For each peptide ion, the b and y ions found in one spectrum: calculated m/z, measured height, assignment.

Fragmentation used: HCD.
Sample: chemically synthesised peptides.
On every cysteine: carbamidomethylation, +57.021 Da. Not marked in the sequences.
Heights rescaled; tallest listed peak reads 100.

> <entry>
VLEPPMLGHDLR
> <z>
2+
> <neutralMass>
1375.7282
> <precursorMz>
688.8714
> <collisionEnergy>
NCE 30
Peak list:
175.119 [5] = y1
213.160 [17] = b2
288.203 [32] = y2
342.202 [2] = b3
403.230 [1] = y3
469.747 [18] = y8 2+
518.274 [100] = y9 2+
540.289 [1] = y4
597.310 [12] = y5
710.394 [6] = y6
841.435 [5] = y7
938.488 [22] = y8
1035.540 [36] = y9
1164.583 [7] = y10
$$$$

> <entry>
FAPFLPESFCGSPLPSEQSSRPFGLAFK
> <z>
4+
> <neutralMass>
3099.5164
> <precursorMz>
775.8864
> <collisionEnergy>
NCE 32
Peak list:
147.113 [8] = y1
219.113 [4] = b2
294.181 [9] = y2
316.166 [3] = b3
365.218 [3] = y3
463.234 [4] = b4
517.604 [8] = y14 3+
576.318 [9] = b5
619.338 [4] = y11 2+
683.859 [3] = y12 2+
727.375 [9] = y13 2+
775.902 [100] = y14 2+
779.445 [2] = y7
832.444 [3] = y15 2+
842.409 [3] = y23 3+
880.970 [24] = y16 2+
924.486 [3] = y17 2+
952.997 [8] = y18 2+
1109.610 [3] = y10
1237.669 [5] = y11
1453.743 [3] = y13
1550.796 [9] = y14
$$$$

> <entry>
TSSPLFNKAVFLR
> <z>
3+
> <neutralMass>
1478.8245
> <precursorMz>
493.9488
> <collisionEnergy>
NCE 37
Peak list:
175.119 [35] = y1
189.087 [25] = b2
288.203 [12] = y2
367.240 [6] = y6 2+
424.261 [10] = y7 2+
435.271 [50] = y3
497.795 [23] = y8 2+
534.340 [62] = y4
554.337 [21] = y9 2+
602.864 [40] = y10 2+
605.377 [100] = y5
646.380 [12] = y11 2+
689.896 [3] = y12 2+
733.472 [43] = y6
847.515 [75] = y7
994.583 [88] = y8
1107.667 [25] = y9
1204.720 [4] = y10
$$$$

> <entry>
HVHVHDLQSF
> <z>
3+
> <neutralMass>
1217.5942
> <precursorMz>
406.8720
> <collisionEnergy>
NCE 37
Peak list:
166.086 [46] = y1
187.600 [1] = b3 2+
237.135 [30] = b2
253.118 [10] = y2
305.664 [15] = b5 2+
363.178 [100] = b6 2+
374.194 [10] = b3
419.720 [6] = b7 2+
473.262 [15] = b4
483.749 [1] = b8 2+
610.321 [3] = b5
725.348 [8] = b6
838.432 [2] = b7
$$$$

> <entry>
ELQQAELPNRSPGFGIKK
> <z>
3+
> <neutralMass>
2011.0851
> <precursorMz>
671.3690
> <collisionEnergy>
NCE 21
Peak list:
147.113 [5] = y1
243.134 [18] = b2
371.193 [13] = b3
373.732 [3] = y7 2+
495.298 [2] = y9 2+
499.251 [6] = b4
570.288 [10] = b5
600.846 [69] = y11 2+
633.826 [2] = b11 2+
657.388 [51] = y12 2+
699.331 [6] = b6
721.909 [78] = y13 2+
746.456 [7] = y7
757.428 [84] = y14 2+
812.415 [7] = b7
821.457 [100] = y15 2+
869.450 [4] = b16 2+
885.487 [53] = y16 2+
$$$$

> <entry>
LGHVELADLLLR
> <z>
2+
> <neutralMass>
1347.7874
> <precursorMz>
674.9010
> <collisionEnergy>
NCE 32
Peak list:
171.113 [1] = b2
175.119 [14] = y1
288.203 [4] = y2
308.172 [100] = b3
401.287 [4] = y3
407.240 [24] = b4
418.219 [1] = b8 2+
514.371 [28] = y4
536.283 [18] = b5
589.848 [64] = y10 2+
618.359 [19] = y11 2+
629.398 [11] = y5
649.367 [8] = b6
700.435 [29] = y6
720.404 [3] = b7
813.519 [31] = y7
835.431 [5] = b8
942.562 [95] = y8
948.515 [3] = b9
1041.630 [61] = y9
1061.599 [2] = b10
1174.683 [1] = b11
1178.689 [1] = y10
1235.711 [1] = y11
$$$$

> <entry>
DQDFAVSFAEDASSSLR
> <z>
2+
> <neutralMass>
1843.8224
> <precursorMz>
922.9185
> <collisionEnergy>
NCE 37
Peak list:
175.119 [37] = y1
244.093 [20] = b2
288.203 [6] = y2
359.120 [25] = b3
375.235 [6] = y3
462.267 [9] = y4
506.188 [12] = b4
549.299 [7] = y5
577.225 [10] = b5
620.336 [82] = y6
735.363 [25] = y7
864.406 [18] = y8
865.405 [9] = y16 2+
935.443 [42] = y9
1082.511 [38] = y10
1169.543 [100] = y11
1268.612 [41] = y12
1339.649 [24] = y13
$$$$